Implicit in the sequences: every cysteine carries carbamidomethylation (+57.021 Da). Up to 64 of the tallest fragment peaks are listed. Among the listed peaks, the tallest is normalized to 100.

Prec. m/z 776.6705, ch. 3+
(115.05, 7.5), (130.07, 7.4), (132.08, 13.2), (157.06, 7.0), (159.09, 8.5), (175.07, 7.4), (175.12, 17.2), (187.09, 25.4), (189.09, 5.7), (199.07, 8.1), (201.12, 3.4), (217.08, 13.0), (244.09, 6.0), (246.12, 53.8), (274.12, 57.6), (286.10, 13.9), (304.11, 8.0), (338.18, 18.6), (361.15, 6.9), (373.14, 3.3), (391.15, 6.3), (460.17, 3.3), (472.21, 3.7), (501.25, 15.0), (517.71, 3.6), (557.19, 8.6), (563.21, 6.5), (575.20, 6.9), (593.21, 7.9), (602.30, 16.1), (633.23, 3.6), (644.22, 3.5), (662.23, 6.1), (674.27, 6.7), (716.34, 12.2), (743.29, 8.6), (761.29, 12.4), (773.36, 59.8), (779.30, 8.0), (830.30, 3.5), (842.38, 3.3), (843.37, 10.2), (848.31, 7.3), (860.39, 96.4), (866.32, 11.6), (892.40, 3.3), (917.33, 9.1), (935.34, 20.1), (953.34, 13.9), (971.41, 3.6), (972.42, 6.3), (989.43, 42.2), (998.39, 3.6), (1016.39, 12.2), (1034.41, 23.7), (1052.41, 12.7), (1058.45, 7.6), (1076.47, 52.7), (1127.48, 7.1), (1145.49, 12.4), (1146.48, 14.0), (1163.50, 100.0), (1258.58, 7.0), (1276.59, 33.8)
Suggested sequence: SWSSDSTDSVISSESGNTYYR (0.99)
Modified residues: none
Calculated monoisotopic mass: 2326.9826 Da
Intensity explained: 79%
Bond coverage: 16 of 20
From protein: GTP-binding protein GEM (GEM, P55040)
Measured neutral mass: 2326.990 Da
Order taken from the database: S1-W2, S4-D5, S6-D8
Annotation: {"y1": 175.12, "y2": 338.18, "y3": 501.25, "y4": 602.30, "y5": 716.34, "y6": 773.36, "y7": 860.39, "y8": 989.43, "y9": 1076.47, "y10": 1163.50, "y11": 1276.59, "b2": 274.12, "b3": 361.15, "b5": 563.21, "b8": 866.32, "b9": 953.34, "b10": 1052.41, "y7-18": 842.38, "y7-17": 843.37, "y9-18": 1058.45, "y10-18": 1145.49, "y11-18": 1258.58, "b8-18": 848.31, "b9-18": 935.34, "b10-18": 1034.41, "a2": 246.12, "int. SS-18": 157.06, "int. SS": 175.07, "int. ST": 189.09, "int. TD-18": 199.07, "int. IS": 201.12, "int. TD": 217.08, "int. DST-18": 286.10, "int. DST": 304.11, "int. SDST": 391.15, "Imm-W": 159.09}

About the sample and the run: Taxon: Homo sapiens. The protease here was trypsin. Fragmentation: HCD.